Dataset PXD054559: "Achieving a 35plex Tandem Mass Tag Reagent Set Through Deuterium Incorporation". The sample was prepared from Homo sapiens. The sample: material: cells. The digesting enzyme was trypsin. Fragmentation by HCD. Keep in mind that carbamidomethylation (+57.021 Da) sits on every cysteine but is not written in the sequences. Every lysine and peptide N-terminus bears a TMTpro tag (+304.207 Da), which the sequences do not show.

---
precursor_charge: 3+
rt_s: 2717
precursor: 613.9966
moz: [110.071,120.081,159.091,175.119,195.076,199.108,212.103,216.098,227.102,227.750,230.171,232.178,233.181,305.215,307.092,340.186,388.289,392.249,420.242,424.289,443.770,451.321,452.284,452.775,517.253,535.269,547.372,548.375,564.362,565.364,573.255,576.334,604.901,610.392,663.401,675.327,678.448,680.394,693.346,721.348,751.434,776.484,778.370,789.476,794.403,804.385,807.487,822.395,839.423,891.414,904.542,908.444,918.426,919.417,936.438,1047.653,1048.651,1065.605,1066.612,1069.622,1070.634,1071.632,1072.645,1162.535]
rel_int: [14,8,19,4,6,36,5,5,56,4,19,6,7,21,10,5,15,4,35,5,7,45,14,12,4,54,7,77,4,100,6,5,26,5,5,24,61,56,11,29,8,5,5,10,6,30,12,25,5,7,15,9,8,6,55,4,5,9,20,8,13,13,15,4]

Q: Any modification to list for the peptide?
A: Modifications to report: none.

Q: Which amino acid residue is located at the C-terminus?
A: Lysine [K].

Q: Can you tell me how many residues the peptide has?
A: Residues: 11.

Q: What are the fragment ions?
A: y3 (678.448), y1 (451.321), b1 (420.242), cleaved tag (305.215), y5 (904.542), y5++ (452.775), y4 (807.487), y4-H2O (789.476), y5-H2O++ (443.770), a1 (392.249)

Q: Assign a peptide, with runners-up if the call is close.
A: DSQADDPENIK
Confidence in the match: 90%
Not ruled out: nothing close

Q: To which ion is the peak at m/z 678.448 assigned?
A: Peak at m/z 678.448, assigned y3: the last 3 residues (NIK), charge 1+.

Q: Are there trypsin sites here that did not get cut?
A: Count: 0.

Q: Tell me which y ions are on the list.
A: y1, y3, y4 and y5.

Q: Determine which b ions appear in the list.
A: b1.